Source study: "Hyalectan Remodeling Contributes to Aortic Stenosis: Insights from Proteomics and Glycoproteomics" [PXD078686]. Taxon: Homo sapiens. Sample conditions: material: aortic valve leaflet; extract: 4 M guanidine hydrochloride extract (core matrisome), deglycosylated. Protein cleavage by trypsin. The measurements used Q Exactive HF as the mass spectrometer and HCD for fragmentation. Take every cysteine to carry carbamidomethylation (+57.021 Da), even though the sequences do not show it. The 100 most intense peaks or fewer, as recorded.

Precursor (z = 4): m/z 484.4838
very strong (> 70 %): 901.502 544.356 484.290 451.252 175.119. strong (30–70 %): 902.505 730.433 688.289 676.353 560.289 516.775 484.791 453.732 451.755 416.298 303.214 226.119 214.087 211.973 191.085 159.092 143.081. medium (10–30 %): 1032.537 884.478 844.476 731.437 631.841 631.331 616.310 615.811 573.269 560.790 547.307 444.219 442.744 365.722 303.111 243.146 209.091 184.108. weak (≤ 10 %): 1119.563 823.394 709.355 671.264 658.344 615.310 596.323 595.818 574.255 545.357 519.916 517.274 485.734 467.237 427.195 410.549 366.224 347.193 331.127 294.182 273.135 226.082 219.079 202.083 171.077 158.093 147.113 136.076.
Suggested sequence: NKSNEDQSMGNWQIKR
ID confidence: firm
PTMs: none
Theoretical neutral mass: 1933.9065 Da
Protein's organism: Homo sapiens
Stretches of unproven order: N1-K2, S3-N4
Fragment matches:
158.093,y1-NH3
159.092,imm. W
175.119,y1
191.085,internal SM-CO
202.083,internal SN
219.079,internal SM
226.119,b2-NH3
243.146,b2
303.111,internal MGN
303.214,y2
331.127,internal SNE
365.722,y5^2
366.224,y5^2 isotope
416.298,y3
427.195,b4-NH3
442.744,y7-NH3^2
444.219,b4
451.252,y7^2
451.755,y7^2 isotope
516.775,y8^2
517.274,y8^2 isotope
544.356,y4
545.357,y4 isotope
560.289,y9^2
560.790,y9^2 isotope
573.269,b5
615.310,y10-H2O^2
615.811,y10-NH3^2
616.310,y10-NH3^2 isotope
671.264,b6-NH3
688.289,b6
730.433,y5
731.437,y5 isotope
844.476,y6
884.478,y7-NH3
901.502,y7
902.505,y7 isotope
1032.537,y8
1119.563,y9